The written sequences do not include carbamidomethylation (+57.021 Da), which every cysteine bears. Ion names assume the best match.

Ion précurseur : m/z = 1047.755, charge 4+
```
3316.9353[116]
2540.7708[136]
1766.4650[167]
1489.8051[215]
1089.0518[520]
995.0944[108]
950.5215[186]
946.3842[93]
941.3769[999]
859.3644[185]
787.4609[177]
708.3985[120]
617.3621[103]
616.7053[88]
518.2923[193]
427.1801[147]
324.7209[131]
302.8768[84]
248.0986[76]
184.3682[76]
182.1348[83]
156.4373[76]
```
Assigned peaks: internal PAEE = 427.1801; y5 = 518.2923; y6 = 617.3621; y8 = 787.4609; y9 = 950.5215; y14 = 1489.8051
Shortlist:
  SCIAGLPPVEEHM[Oxidation]TFNPNADEPLYPAEEIYGIVGSNLK [35%]
  SCIAGLP[Oxidation]PVEEHMTFNPNADEPLYPAEEIYGIVGSNLK [5%]
  SCIAGLPP[Oxidation]VEEHMTFNPNADEPLYPAEEIYGIVGSNLK [5%]
  SCIAGLPPVEEHMTFNPNADEP[Oxidation]LYPAEEIYGIVGSNLK [5%]
  something unlisted [50%]
The site of the modification is ambiguous.

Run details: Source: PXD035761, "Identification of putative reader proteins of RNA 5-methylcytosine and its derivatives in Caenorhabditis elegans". The sample was prepared from Caenorhabditis elegans. Sample conditions: material: whole worm lysate, RNA bait pulldown; time: gravid adult; medium: NGM plates with E. coli HB101. Peptides were produced with trypsin as the protease. Note that the instrument was Q Exactive. Multiply charged fragments may be listed at their singly charged m/z, since the data were charge-deconvoluted.